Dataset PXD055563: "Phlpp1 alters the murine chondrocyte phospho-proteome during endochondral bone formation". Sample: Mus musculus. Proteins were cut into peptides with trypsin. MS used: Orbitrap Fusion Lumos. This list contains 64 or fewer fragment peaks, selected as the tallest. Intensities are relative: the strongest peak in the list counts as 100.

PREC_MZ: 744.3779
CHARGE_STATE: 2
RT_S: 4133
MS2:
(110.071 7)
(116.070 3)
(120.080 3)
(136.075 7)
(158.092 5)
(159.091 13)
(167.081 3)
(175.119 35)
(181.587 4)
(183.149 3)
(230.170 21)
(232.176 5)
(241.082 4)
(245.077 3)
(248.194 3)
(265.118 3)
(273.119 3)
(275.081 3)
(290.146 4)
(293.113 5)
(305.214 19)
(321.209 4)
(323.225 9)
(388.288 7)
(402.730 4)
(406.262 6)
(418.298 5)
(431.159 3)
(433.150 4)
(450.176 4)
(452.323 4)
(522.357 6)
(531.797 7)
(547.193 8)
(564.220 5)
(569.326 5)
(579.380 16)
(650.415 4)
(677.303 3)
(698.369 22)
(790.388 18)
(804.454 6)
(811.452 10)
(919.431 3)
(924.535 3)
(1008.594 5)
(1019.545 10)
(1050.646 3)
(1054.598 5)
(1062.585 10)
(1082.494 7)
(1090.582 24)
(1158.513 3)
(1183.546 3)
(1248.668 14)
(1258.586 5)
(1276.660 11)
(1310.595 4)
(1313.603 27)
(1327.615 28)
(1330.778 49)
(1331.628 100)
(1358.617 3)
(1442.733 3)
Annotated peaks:
m/z 136.075: immonium Y
m/z 158.092: y_1-17
m/z 175.119: y_1
m/z 273.119: y_2-17
m/z 290.146: y_2
m/z 305.214: whole tag
m/z 406.262: b_1
m/z 433.150: y_3-17
m/z 450.176: y_3
m/z 547.193: y_4-17
m/z 564.220: y_4
m/z 569.326: b_2
m/z 677.303: y_5
m/z 698.369: b_3
m/z 790.388: y_6
m/z 811.452: b_4
m/z 919.431: y_7
m/z 924.535: b_5
m/z 1082.494: y_8
Best hit: [+304.2071]-TYELLNC[+57.0215]DR, probability 99%
Modified residues: a TMTpro tag on the N-terminus and carbamidomethylation on C7 | Theoretical neutral mass: 1486.7411 Da | Error: +0.1 ppm | Share of listed intensity explained: 27% | Bonds covered: 8 of 8 | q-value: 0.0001 | From protein: Ribosomal RNA small subunit methyltransferase NEP1 (Emg1, O35130) | Protein positions: 60-68 | Taxon: Mus musculus | Order not shown by the fragments: none